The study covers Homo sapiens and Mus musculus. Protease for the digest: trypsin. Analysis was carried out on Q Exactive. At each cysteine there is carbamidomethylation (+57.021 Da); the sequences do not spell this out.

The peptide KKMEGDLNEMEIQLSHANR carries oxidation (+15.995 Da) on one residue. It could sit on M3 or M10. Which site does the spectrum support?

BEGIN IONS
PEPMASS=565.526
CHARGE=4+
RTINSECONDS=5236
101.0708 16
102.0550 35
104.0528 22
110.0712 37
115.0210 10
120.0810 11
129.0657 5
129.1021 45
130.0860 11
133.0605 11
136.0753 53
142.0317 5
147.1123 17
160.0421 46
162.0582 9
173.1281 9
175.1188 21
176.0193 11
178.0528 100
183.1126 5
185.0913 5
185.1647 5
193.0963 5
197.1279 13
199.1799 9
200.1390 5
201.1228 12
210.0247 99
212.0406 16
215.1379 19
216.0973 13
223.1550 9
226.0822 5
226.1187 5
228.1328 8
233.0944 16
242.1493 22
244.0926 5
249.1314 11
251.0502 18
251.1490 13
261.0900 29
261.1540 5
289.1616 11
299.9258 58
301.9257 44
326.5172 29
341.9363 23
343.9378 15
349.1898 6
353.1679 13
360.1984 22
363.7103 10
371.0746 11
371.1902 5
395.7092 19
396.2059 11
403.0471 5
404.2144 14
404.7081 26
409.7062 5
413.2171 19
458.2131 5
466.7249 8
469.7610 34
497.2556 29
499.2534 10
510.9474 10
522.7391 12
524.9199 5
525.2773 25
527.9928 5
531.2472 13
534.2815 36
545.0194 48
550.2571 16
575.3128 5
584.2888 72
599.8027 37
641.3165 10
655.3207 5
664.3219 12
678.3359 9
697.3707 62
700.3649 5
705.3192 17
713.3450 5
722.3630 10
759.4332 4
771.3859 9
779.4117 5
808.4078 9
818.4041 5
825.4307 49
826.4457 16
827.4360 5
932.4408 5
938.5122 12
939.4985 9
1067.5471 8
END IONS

b9²⁺ at 531.2472, y10²⁺ at 599.8027 and b6 at 705.3192 will fit M3 but will not fit M10. The site is M3, and the peptide is written KKM[+15.9949]EGDLNEMEIQLSHANR.

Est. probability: 0.99
What each peak is:
  584.2888 y5
  697.3707 y6
  825.4307 y7
  129.1021 b2²⁺
  599.8027 y10²⁺
  110.0712 H immonium
  534.2815 y9²⁺
  102.0550 E immonium
  469.7610 y8²⁺
  497.2556 y4
  404.7081 y7-NH3²⁺
  525.2773 y9-H2O²⁺
  104.0528 M immonium
  360.1984 y3
  175.1188 y1
  413.2171 y7²⁺
  705.3192 b6
  101.0708 Q immonium
  404.2144 y7-H2O²⁺
  531.2472 b9²⁺
  353.1679 b6²⁺
  938.5122 y8
  522.7391 b9-NH3²⁺
  664.3219 y11²⁺
  249.1314 y4²⁺
  289.1616 y2
  808.4078 y7-NH3
  466.7249 b8²⁺
  1067.5471 y9
  349.1898 y6²⁺
  655.3207 y11-H2O²⁺
  818.4041 b7
  409.7062 b7²⁺
  458.2131 b8-NH3²⁺
  371.1902 int EIQ
  932.4408 b8